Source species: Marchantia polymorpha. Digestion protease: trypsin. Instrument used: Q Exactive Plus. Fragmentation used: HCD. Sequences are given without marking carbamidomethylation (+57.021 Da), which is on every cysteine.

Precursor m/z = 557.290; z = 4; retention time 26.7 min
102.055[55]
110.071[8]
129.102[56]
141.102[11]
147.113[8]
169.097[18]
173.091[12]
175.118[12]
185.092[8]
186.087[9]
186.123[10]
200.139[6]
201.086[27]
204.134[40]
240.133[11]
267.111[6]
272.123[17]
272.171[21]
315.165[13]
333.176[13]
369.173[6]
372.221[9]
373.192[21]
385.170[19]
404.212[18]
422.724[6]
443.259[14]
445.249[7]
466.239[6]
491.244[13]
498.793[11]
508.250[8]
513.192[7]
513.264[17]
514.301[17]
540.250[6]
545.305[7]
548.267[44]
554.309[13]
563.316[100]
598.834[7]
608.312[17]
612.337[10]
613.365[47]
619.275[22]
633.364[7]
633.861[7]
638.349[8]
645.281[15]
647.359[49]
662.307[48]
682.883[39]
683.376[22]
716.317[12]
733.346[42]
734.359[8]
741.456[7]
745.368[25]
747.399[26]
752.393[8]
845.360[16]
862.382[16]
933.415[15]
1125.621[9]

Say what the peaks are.
102.055: imm. E; 129.102: y1-H2O; 141.102: PA-CO internal; 147.113: y1; 169.097: PA internal; 173.091: AT internal; 185.092: PS internal; 186.087: AN internal; 186.123: y2-H2O; 200.139: b2; 201.086: AE internal; 204.134: y2; 240.133: PAA internal; 315.165: y3-H2O; 333.176: y3; 369.173: AEPA internal; 372.221: b4; 385.170: PSAE internal; 404.212: y4; 443.259: b5; 491.244: y5; 498.793: b11(2+); 514.301: b6; 548.267: y6; 554.309: b12-H2O(2+); 563.316: b12(2+); 608.312: b20(3+); 613.365: b7; 638.349: b14-H2O(2+); 645.281: y7-NH3; 647.359: b14(2+); 662.307: y7; 682.883: b15(2+); 716.317: y8-NH3; 733.346: y8; 741.456: b8; 747.399: b16(2+); 845.360: y9-NH3; 862.382: y9; 933.415: y10; 1125.621: b12

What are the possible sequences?
KATAAAVKPSAEPAAEANGSAEGK (0.99)
Likely interfering peptide: GDVVHYAAQR/2 at m/z 558.28, with 175.118: y1; 272.123: b3; 445.249: y4; 508.250: b5; 745.368: y6